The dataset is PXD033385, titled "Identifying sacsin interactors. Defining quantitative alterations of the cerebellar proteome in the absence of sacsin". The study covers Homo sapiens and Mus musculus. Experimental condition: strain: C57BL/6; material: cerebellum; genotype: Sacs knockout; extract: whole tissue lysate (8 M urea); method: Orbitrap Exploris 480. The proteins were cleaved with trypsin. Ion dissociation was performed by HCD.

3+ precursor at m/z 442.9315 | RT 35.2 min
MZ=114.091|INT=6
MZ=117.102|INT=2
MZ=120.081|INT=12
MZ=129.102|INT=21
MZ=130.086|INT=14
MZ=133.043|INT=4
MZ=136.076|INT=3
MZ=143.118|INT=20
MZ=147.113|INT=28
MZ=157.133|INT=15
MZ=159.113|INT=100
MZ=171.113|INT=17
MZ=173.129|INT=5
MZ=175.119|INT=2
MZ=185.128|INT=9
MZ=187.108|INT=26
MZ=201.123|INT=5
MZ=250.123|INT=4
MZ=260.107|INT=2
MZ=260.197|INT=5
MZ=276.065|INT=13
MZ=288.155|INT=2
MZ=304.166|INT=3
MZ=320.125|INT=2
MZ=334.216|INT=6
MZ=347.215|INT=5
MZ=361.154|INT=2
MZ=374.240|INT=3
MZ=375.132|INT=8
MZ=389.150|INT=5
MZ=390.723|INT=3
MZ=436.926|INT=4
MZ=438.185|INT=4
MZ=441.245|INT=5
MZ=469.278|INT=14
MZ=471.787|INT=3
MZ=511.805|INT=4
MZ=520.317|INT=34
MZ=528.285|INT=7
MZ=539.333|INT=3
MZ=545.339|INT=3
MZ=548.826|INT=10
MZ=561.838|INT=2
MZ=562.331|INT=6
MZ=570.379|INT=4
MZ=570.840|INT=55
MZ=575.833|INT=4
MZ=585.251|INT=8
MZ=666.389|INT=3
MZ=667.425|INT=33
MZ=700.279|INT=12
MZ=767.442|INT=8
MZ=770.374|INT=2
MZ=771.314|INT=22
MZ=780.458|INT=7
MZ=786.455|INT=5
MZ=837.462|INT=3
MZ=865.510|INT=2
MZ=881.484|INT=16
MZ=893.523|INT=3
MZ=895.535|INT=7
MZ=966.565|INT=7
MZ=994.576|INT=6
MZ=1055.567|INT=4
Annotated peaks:
- a2, 159.113
- y10²⁺, 570.840
- y9²⁺, 520.317
- y1, 147.113
- b2, 187.108
- y1-H2O, 129.102
- internal IA-CO, 157.133
- y1-NH3, 130.086
- internal IA, 185.128
- y10-NH3²⁺, 562.331
- internal VT, 201.123
- y2, 260.197
- y9³⁺, 347.215
- internal VT-CO, 173.129
- y9-NH3²⁺, 511.805
- precursor-H2O³⁺, 436.926
- internal PVRIAE, 666.389
- y3, 374.240
- y8²⁺, 471.787
- y10-H2O²⁺, 561.838
- b3, 288.155
Rank 1: SVTPVRIAENLK
Confidence: 90%
PTMs: none; Molecular formula: C58H103N17O18; Calculated mass: 1325.7667 Da; Mass error: +4.5 ppm; Explained intensity: 53%; Taxon: Mus musculus; Order not fixed by the main ion series: S1-V2, V5-E9